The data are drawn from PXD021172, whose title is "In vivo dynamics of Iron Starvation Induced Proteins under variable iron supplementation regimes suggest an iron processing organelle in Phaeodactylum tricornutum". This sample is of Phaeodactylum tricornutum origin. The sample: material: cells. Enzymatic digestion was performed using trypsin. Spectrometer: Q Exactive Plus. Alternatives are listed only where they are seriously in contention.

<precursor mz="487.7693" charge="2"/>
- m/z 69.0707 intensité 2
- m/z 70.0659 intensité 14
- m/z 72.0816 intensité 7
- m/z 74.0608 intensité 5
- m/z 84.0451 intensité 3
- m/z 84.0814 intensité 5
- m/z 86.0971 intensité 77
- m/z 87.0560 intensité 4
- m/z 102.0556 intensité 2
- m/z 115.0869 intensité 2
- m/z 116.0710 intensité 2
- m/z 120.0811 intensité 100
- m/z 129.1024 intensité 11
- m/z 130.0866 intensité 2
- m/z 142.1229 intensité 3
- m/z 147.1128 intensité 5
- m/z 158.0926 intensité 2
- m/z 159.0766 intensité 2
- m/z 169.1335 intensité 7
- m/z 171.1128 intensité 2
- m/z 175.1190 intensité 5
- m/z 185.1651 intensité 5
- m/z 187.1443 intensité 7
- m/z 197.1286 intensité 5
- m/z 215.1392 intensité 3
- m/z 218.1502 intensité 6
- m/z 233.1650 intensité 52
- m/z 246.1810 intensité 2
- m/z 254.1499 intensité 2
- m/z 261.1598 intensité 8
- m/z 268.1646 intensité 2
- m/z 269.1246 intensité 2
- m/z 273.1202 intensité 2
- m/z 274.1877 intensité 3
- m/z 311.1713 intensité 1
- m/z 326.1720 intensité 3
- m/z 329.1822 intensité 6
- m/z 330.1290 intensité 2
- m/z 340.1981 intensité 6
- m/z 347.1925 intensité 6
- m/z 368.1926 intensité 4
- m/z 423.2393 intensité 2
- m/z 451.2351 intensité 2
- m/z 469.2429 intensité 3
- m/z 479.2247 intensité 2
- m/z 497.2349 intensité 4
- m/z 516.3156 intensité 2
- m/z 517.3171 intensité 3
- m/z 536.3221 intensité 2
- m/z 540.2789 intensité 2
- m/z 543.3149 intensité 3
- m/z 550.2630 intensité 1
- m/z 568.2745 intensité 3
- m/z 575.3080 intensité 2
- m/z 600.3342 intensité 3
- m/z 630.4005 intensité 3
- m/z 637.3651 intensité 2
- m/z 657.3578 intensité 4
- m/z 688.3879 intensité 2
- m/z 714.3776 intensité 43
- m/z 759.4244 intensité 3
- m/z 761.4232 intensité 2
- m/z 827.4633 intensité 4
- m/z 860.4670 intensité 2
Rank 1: FLGGGPVEAK
Probability: 99%
Mods: none; Molecular formula: C45H71N11O13; Monoisotopic mass: 973.5233 Da; Precursor mass error: +0.8 ppm; Bonds covered: 8 of 9; Protein match: ferredoxin--NADP(+) reductase (PTTT1_LOCUS13938, A0A8J9T2E6); Location: 3-12; Order not shown by the fragments: P6-V7
Ion assignments: 70.0659 [imm(P)]; 72.0816 [imm(V)]; 84.0451 [imm(E-H2O)]; 84.0814 [imm(K-NH3)]; 86.0971 [imm(L/I)]; 102.0556 [imm(E)]; 120.0811 [imm(F)]; 129.1024 [y1-H2O]; 130.0866 [y1-NH3]; 147.1128 [y1]; 169.1335 [internal PV-CO]; 171.1128 [internal LG]; 197.1286 [internal PV]; 218.1502 [y2]; 233.1650 [a2]; 254.1499 [internal GPV]; 261.1598 [b2]; 269.1246 [internal GGGP]; 311.1713 [internal GGPV]; 326.1720 [internal PVE]; 329.1822 [y7(2+)]; 347.1925 [y3]; 543.3149 [y5]; 600.3342 [y6]; 657.3578 [y7]; 714.3776 [y8]; 827.4633 [y9]